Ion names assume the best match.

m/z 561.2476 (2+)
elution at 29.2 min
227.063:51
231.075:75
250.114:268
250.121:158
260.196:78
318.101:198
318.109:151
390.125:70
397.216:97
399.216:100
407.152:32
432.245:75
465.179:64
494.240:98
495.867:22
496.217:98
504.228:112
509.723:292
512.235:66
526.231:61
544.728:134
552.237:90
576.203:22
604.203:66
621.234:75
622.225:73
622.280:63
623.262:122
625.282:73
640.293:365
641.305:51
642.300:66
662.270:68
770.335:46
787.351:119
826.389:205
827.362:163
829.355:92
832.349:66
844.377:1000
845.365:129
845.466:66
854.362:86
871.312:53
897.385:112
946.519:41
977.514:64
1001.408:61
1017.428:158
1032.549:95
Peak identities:
a2	250.121
b3-NH3	318.109
y3	397.216
internal QDY	407.152
b4-NH3	465.179
internal YGFQ	496.217
y8++	504.228
y4	512.235
precursor-H2O++	552.237
y5-H2O	622.280
y5-NH3	623.262
y5	640.293
y6-NH3	770.335
y6	787.351
y7-H2O	826.389
y7-NH3	827.362
y7	844.377
b7-NH3	871.312
Proposed peptide: NYGFQDYSK
P(correct): 99%
Mods: none | Elemental formula: C51H68N12O17 | Calculated monoisotopic mass: 1120.4825 Da | Error: -1.7 ppm | Cleavages seen: 6 of 8 | Neutral mass: 1120.481 Da

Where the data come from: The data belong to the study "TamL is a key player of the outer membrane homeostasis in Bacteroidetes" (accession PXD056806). Organism(s): Flavobacterium johnsoniae. The protease here was trypsin. Acquisition instrument: timsTOF Pro.